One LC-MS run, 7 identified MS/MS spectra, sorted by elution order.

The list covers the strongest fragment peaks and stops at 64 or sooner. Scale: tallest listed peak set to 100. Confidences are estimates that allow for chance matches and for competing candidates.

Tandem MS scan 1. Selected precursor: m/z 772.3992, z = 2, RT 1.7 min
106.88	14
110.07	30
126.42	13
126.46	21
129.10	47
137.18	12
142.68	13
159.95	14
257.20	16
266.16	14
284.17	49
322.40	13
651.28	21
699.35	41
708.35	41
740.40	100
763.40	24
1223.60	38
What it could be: {"KKVNLM(ox)DASGAEHK": "90%"}
Modifications: oxidation on M6
Calculated monoisotopic mass: 1542.7824 Da
Cleavages seen: 4 of 13
Assignments:
- H immonium, 110.07
- y1-H2O, 129.10
- b2, 257.20
- y2-H2O, 266.16
- y2, 284.17
- y7, 699.35
- y13++, 708.35
- parent-CH4SO++, 740.40
- parent-H2O++, 763.40
- y12-CH4SO, 1223.60

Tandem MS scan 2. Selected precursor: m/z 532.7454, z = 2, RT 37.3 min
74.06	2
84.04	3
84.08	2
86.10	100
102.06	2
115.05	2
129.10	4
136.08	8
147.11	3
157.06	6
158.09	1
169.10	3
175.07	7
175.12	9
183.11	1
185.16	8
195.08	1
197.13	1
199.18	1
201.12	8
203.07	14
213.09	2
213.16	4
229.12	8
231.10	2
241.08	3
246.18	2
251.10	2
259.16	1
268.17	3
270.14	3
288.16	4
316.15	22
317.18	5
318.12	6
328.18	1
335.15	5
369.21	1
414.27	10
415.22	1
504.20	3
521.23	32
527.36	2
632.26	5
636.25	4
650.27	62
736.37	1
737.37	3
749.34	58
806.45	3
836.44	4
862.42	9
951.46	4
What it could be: {"SDIVEWC(cam)R": "99%"}
Modifications: carbamidomethylation on C7
Calculated monoisotopic mass: 1063.4757 Da
Cleavages seen: 6 of 7
Assignments:
- E-H2O immonium, 84.04
- L/I immonium, 86.10
- E immonium, 102.06
- y1-NH3, 158.09
- a2, 175.07
- y1, 175.12
- IV-CO internal, 185.16
- DI-CO internal, 201.12
- b2, 203.07
- IV internal, 213.16
- DI internal, 229.12
- a3, 288.16
- b3, 316.15
- y2-NH3, 318.12
- DIV internal, 328.18
- y2, 335.15
- b4, 415.22
- y3-NH3, 504.20
- y3, 521.23
- y4-H2O, 632.26
- y4, 650.27
- y5, 749.34
- y6, 862.42

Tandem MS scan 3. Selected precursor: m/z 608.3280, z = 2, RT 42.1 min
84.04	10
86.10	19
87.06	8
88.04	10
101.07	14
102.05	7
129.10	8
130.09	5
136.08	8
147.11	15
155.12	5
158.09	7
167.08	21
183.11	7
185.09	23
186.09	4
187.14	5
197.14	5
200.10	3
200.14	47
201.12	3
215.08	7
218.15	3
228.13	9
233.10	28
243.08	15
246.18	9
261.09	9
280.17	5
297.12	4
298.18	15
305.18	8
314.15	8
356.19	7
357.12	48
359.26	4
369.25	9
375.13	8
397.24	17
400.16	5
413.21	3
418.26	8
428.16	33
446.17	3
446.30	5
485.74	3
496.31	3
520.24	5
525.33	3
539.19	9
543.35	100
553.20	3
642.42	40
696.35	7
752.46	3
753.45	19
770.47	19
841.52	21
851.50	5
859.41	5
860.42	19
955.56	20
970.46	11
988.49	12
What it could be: {"EMNAQVPSLVK": "90%"}
Modifications: none
Calculated monoisotopic mass: 1214.6329 Da
Cleavages seen: 9 of 10
Assignments:
- E-H2O immonium, 84.04
- L/I immonium, 86.10
- N immonium, 87.06
- Q immonium, 101.07
- a1, 102.05
- y1-H2O, 129.10
- y1-NH3, 130.09
- y1, 147.11
- NA-CO internal, 158.09
- PS-H2O internal, 167.08
- SL-H2O internal, 183.11
- PS internal, 185.09
- NA internal, 186.09
- AQ internal, 200.10
- QV-CO internal, 200.14
- SL internal, 201.12
- QV internal, 228.13
- a2, 233.10
- b2-H2O, 243.08
- y2, 246.18
- b2, 261.09
- PSL-H2O internal, 280.17
- PSL internal, 298.18
- NAQ internal, 314.15
- b3-H2O, 357.12
- y3, 359.26
- b3, 375.13
- VPSL internal, 397.24
- NAQV internal, 413.21
- b4-H2O, 428.16
- b4, 446.17
- y4, 446.30
- y5-H2O, 525.33
- y5, 543.35
- y6, 642.42
- y7-H2O, 752.46
- y7-NH3, 753.45
- y7, 770.47
- y8, 841.52
- y9, 955.56
- b9, 970.46

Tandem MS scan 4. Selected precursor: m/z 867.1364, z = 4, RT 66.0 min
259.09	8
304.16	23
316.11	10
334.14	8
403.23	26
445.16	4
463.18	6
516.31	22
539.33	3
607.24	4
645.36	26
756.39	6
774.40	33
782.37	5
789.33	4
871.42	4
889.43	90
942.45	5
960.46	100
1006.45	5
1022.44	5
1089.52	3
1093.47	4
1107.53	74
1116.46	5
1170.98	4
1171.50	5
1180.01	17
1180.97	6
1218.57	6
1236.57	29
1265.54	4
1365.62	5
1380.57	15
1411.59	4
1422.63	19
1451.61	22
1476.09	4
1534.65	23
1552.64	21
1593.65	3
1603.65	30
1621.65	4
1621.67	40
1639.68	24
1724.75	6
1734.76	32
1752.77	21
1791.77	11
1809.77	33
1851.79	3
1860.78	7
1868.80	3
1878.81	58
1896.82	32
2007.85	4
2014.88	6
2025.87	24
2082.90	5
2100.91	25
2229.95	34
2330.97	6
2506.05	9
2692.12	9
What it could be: {"SEESLVHSHSGDDATSLGSFGEEFADEELVER": "99%"}
Modifications: none
Calculated monoisotopic mass: 3464.5128 Da
Cleavages seen: 21 of 31
Assignments:
- EE internal, 259.09
- y2, 304.16
- GEE internal, 316.11
- FGE internal, 334.14
- y3, 403.23
- FGEE internal, 463.18
- y4, 516.31
- y5, 645.36
- y6-H2O, 756.39
- y6, 774.40
- b7, 782.37
- y7-H2O, 871.42
- y7, 889.43
- y8-H2O, 942.45
- y8, 960.46
- b9, 1006.45
- b20++, 1022.44
- y9-H2O, 1089.52
- y9, 1107.53
- b23++, 1180.01
- y10-H2O, 1218.57
- y10, 1236.57
- b12, 1265.54
- y11, 1365.62
- b13, 1380.57
- y12, 1422.63
- b14, 1451.61
- b15-H2O, 1534.65
- b15, 1552.64
- b16-H2O, 1621.67
- b16, 1639.68
- b17-H2O, 1734.76
- b17, 1752.77
- b18-H2O, 1791.77
- b18, 1809.77
- b19-H2O, 1878.81
- b19, 1896.82
- b20-H2O, 2025.87
- b21-H2O, 2082.90
- b21, 2100.91
- b22, 2229.95
- b24, 2506.05
- b26, 2692.12

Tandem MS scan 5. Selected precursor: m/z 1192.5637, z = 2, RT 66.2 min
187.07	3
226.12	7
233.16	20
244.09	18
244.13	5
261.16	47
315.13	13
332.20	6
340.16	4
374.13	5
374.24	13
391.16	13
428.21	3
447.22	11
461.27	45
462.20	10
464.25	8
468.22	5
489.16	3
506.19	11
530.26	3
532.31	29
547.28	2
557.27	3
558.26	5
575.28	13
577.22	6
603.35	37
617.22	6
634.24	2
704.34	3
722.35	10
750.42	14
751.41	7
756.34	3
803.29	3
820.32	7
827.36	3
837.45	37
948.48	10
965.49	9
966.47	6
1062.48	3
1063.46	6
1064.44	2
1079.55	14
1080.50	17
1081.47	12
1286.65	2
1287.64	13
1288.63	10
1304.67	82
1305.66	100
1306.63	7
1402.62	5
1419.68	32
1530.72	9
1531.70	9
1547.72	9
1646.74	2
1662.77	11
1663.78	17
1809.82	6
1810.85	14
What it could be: {"FLADQFDQDPQNQSFAASLNK": "99%"}
Modifications: none
Calculated monoisotopic mass: 2383.1081 Da
Cleavages seen: 16 of 20
Assignments:
- PQ internal, 226.12
- a2, 233.16
- DQ internal, 244.09
- y2-NH3, 244.13
- b2, 261.16
- ADQ internal, 315.13
- b3, 332.20
- PQN internal, 340.16
- y3, 374.24
- DQF internal, 391.16
- LADQ internal, 428.21
- b4, 447.22
- y4, 461.27
- ADQF internal, 462.20
- PQNQ internal, 468.22
- DQFD internal, 506.19
- y5, 532.31
- a5, 547.28
- b5-H2O, 557.27
- b5-NH3, 558.26
- b5, 575.28
- y6, 603.35
- b6-H2O, 704.34
- b6, 722.35
- y7, 750.42
- y8, 837.45
- y9-NH3, 948.48
- y9, 965.49
- y19++, 1062.48
- b9-NH3, 1063.46
- y10, 1079.55
- y12-H2O, 1286.65
- y12-NH3, 1287.64
- y12, 1304.67
- y12 isotope, 1305.66
- y13, 1419.68
- y14-NH3, 1530.72
- y14, 1547.72
- y15, 1662.77
- y15 isotope, 1663.78
- y16, 1809.82

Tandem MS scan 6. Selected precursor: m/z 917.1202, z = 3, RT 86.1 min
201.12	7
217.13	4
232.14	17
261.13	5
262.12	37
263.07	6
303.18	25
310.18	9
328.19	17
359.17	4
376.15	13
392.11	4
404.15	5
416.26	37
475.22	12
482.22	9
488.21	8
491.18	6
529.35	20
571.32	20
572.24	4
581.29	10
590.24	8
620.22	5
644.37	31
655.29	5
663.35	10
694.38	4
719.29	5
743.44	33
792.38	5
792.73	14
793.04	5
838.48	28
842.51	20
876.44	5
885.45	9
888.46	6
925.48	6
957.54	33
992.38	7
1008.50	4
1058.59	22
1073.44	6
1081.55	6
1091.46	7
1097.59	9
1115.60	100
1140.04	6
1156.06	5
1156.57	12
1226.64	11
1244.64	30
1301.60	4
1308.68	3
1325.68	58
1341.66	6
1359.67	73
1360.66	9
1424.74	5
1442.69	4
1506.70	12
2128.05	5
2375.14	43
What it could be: {"FNIPPVGTVAHEWFM(ox)GNAAIVGDYK": "90%"}
Modifications: oxidation on M15
Calculated monoisotopic mass: 2748.3370 Da
Cleavages seen: 7 of 24
Assignments:
- b2, 262.12
- y2, 310.18
- y4, 482.22
- y5, 581.29
- y6, 694.38
- y22+++, 792.38
- b11-H2O, 1115.60
- y23++, 1244.64
- y12, 1301.60
- y22, 2375.14
Likely also present: VDLM(ox)DEGTDVVDILAGR (2+, m/z 917.45): y2 232.14, y3 303.18, b3 328.19, y4 416.26, b4 475.22, y5 529.35, b5 590.24, y6 644.37, b6 719.29, y7 743.44, y8 842.51, y9 957.54, b9 992.38, y10 1058.59, y13 1359.67

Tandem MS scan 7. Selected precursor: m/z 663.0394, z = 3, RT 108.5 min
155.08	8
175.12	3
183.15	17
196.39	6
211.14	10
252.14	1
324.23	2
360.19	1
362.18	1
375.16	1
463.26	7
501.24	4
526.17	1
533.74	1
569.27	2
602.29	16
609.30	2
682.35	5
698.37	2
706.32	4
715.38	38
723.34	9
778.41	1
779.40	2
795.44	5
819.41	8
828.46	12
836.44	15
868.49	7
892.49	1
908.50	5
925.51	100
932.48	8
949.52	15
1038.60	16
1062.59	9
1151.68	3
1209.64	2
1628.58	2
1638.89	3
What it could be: {"GPPPPYNLLLPIITYYR": "99%"}
Modifications: none
Calculated monoisotopic mass: 1986.0979 Da
Cleavages seen: 12 of 16
Assignments:
- b2, 155.08
- y1, 175.12
- LP-CO internal, 183.15
- LP internal, 211.14
- b3, 252.14
- LLP internal, 324.23
- PYN internal, 375.16
- y7++, 463.26
- y3, 501.24
- PPPYN internal, 569.27
- y4, 602.29
- b6, 609.30
- PPPYNL internal, 682.35
- b7-NH3, 706.32
- y5, 715.38
- b7, 723.34
- b8-NH3, 819.41
- y6, 828.46
- b8, 836.44
- y14++, 868.49
- y7, 925.51
- b9-NH3, 932.48
- b9, 949.52
- y8, 1038.60
- b10, 1062.59
- y9, 1151.68

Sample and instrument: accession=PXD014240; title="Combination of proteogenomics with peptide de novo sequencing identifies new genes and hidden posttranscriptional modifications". The sample originates from Sordaria macrospora. The sample: strain: R19027 (wild type); genotype: wild type; genome: PRJNA391581; material: mycelium; time: 7 days; medium: BMM liquid medium; method: trypsin digestion, pH 8. Enzyme used for proteolysis: trypsin.